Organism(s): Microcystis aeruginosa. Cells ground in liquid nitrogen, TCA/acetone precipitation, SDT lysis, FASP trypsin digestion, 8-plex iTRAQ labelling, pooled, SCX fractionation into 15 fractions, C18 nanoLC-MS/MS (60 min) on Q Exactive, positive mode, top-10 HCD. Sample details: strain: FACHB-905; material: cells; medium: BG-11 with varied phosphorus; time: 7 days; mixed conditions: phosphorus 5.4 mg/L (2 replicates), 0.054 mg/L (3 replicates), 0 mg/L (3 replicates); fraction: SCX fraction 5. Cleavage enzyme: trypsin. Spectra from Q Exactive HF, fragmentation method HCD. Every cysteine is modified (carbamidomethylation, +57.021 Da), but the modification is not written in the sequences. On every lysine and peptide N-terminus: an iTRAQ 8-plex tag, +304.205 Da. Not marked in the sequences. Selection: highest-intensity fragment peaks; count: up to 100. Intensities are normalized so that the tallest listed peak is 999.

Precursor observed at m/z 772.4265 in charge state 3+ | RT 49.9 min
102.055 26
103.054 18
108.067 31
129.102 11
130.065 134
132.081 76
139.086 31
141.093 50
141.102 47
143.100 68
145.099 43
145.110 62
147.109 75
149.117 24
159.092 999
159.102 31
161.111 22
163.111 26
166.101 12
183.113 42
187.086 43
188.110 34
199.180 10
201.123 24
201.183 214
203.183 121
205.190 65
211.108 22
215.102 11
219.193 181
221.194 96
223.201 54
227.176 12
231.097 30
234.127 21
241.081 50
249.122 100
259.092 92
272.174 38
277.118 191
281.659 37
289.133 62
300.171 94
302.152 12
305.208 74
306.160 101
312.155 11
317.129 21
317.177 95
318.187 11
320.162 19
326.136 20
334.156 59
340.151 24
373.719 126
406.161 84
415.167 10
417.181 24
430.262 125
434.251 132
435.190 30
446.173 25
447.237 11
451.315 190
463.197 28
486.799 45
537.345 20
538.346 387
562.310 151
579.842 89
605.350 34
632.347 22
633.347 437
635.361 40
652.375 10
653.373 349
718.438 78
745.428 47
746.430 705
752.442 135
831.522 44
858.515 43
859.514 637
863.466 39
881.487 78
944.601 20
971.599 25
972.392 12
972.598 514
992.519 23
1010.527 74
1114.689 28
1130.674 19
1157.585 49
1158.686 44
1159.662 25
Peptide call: EQALILWFEEVDSK (99%)
Modified residues: only the fixed ones
Elemental formula: C93[13C]14H167N23[15N]2O31
Calculated mass: 2314.2670 Da
Precursor error: -4.0 ppm
Matched intensity: 67%
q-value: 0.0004
From protein: Phosphoenolpyruvate synthase (MAE_02620, B0JM67)
Species: Microcystis aeruginosa
Observed mass: 2314.258 Da
Residues the ladder does not order: none
Ion assignments: 451.315 (y1), 538.346 (y2), 653.373 (y3), 752.442 (y4), 881.487 (y5), 1010.527 (y6), 1157.585 (y7), 434.251 (b1), 562.310 (b2), 633.347 (b3), 746.430 (b4), 859.514 (b5), 972.598 (b6), 635.361 (y3-H2O), 318.187 (y3-H2O 2+), 863.466 (y5-H2O), 992.519 (y6-H2O), 605.350 (a3), 718.438 (a4), 831.522 (a5), 944.601 (a6), 199.180 (LI-CO internal), 215.102 (VD internal), 227.176 (LI internal), 231.097 (EE-CO internal), 241.081 (EE-H2O internal), 249.122 (FE-CO internal), 259.092 (EE internal), 272.174 (LW-CO internal), 277.118 (FE internal), 300.171 (LW internal), 406.161 (FEE internal), 447.237 (LWF internal), 463.197 (WFE internal), 102.055 (imm. E), 159.092 (imm. W), 305.208 (cleaved tag)